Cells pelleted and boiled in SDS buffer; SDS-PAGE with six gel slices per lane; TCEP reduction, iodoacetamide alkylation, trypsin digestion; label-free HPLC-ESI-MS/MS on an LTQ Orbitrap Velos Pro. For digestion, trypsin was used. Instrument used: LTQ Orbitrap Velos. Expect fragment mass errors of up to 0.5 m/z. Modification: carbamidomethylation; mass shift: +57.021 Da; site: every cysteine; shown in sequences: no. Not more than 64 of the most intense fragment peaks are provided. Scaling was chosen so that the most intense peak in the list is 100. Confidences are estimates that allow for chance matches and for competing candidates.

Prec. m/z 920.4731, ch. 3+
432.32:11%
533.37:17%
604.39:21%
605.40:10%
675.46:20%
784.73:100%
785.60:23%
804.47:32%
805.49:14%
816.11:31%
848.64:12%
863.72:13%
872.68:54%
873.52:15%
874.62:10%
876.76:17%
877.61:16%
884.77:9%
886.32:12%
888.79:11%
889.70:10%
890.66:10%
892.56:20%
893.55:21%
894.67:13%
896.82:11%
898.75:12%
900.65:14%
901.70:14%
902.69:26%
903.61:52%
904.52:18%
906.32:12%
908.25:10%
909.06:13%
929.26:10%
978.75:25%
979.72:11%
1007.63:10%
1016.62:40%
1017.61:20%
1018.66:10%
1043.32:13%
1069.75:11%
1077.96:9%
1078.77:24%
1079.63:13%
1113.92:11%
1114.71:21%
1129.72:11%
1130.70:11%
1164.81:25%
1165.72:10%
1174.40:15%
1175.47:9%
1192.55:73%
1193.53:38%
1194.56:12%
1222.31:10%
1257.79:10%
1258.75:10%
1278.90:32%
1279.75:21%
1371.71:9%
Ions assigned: y(15)^2 at 784.73; b(11) at 1192.55; b(16)^2 at 872.68; y(9) at 903.61; y(10) at 1016.62; b(11) M+1 at 1193.53; y(8) at 804.47; b(24)^2 at 1278.90; b(15)^2 at 816.11; b(18)^2 at 978.75; b(22)^2 at 1164.81; b(20)^2 at 1078.77; y(6) at 604.39; b(8) at 892.56; y(7) at 675.46; y(10) M+1 at 1017.61; y(9) M+1 at 904.52; y(5) at 533.37; y(8) M+1 at 805.49; b(19)^2 at 1043.32; y(16)^2 at 848.64; y(4) at 432.32; y(11) at 1129.72; b(23)^2 at 1222.31; y(12) at 1257.79; b(9) at 1007.63; b(17)^2 at 929.26; y(12) M+1 at 1258.75; y(13) or b(13)-NH3 at 1371.71
Ranked matches:
1. LVTYQTDAN[Deamidated]GQPVNQILVEAATDIGK 0.90
Calculated monoisotopic mass: 2758.4025 Da
Mass error: -1.8 ppm
Intensity explained: 62%
Bonds covered: 15 of 25
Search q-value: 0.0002
Measured neutral mass: 2758.397 Da